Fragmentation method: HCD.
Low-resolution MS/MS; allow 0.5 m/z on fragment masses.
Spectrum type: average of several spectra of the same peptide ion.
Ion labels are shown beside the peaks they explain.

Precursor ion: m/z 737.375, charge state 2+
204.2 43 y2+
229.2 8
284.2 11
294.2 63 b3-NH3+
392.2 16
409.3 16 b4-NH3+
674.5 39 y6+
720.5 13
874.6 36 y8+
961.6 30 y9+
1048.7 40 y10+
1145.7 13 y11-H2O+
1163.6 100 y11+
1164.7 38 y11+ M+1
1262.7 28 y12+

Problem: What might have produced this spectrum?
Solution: NPVDSSTVDLLEGK, 0.99

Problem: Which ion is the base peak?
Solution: The identity of the m/z 1163.6 peak is y11+: the last 11 residues (DSSTVDLLEGK), charge 1+.

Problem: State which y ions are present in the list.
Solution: y2, y6, y8, y9, y10, y11 and y12.

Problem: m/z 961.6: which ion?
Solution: Peak at m/z 961.6, assigned y9+: the last 9 residues (STVDLLEGK), charge 1+.